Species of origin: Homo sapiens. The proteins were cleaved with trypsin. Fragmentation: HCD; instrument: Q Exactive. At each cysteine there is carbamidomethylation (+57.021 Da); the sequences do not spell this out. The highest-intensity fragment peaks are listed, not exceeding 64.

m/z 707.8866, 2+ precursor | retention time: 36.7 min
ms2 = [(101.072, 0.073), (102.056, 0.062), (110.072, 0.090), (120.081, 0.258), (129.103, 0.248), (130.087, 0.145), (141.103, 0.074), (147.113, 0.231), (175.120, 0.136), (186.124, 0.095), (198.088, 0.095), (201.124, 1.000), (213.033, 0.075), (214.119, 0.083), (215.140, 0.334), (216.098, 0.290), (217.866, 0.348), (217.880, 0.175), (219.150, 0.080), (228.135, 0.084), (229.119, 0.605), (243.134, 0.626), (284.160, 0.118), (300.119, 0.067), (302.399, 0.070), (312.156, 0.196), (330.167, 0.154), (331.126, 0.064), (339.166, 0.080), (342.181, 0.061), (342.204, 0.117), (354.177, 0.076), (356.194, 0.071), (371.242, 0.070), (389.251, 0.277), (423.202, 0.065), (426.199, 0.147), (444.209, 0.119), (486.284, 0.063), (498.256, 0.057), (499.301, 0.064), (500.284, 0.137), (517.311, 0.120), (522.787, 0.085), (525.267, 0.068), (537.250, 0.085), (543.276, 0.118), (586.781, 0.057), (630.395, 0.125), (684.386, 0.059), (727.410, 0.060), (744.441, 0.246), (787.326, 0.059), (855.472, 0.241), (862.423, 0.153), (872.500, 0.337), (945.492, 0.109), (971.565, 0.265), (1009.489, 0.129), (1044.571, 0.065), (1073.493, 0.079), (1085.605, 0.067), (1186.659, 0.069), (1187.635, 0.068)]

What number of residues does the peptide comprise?
Its length is 11 residues.

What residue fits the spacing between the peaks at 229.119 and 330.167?
Between the peaks lies a gap of 101.048, matching threonine (T), for which the residue mass is 101.048.

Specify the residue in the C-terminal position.
The residue is lysine (K).

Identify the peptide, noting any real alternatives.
{"DLTNVQNLQK(gg)K": "99%"}

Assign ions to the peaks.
[(147.113, "y1"), (389.251, "y2"), (517.311, "y3"), (630.395, "y4"), (744.441, "y5"), (872.500, "y6"), (971.565, "y7"), (486.284, "y7++"), (1085.605, "y8"), (1186.659, "y9"), (229.119, "b2"), (330.167, "b3"), (444.209, "b4"), (543.276, "b5"), (129.103, "y1-H2O"), (130.087, "y1-NH3"), (371.242, "y2-H2O"), (499.301, "y3-H2O"), (500.284, "y3-NH3"), (727.410, "y5-NH3"), (855.472, "y6-NH3"), (312.156, "b3-H2O"), (426.199, "b4-H2O"), (525.267, "b5-H2O"), (1009.489, "b9-NH3"), (201.124, "a2"), (186.124, "internal NV-CO"), (198.088, "internal TN-H2O"), (214.119, "internal NV"), (215.140, "internal LT"), (216.098, "internal TN"), (228.135, "internal VQ"), (342.181, "internal NVQ"), (356.194, "internal QNL"), (101.072, "imm. Q")]

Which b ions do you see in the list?
b2, b3, b4 and b5.

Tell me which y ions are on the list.
y1, y2, y3, y4, y5, y6, y7, y8 and y9.

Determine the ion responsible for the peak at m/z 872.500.
m/z 872.500 is assigned as y6, that is, the last 6 residues (QNLQKK), charge 1+.